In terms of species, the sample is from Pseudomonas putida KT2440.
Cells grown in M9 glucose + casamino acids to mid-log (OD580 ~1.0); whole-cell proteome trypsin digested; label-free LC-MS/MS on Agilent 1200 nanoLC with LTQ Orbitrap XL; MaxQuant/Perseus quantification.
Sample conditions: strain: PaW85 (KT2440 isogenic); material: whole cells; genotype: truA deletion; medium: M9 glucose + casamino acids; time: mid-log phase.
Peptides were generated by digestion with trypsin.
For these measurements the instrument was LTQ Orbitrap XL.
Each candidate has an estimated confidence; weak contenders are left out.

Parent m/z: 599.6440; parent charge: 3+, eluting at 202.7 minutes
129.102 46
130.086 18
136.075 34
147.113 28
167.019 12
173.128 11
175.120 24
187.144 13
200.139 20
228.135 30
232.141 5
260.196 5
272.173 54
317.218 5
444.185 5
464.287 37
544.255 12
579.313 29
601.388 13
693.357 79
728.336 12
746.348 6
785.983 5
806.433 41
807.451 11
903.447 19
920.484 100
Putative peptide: AGFNATTTLNLNDFGIK
ID confidence: 0.99
Alternative assignments: nothing close
Modified residues: none
Precursor mass error: -0.2 ppm
Matched intensity: 68%
Cleavages seen: 8 of 16
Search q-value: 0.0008
Taxon: Pseudomonas putida
Measured neutral mass: 1795.910 Da
Residues whose order the peaks leave open: A1-L9
Annotation: 147.113 [y1], 260.196 [y2], 317.218 [y3], 464.287 [y4], 579.313 [y5], 693.357 [y6], 806.433 [y7], 920.484 [y8], 129.102 [y1-H2O], 130.086 [y1-NH3], 444.185 [b5-NH3], 544.255 [b6-H2O], 746.348 [b8-H2O], 200.139 [internal-LN-CO], 228.135 [internal-LN]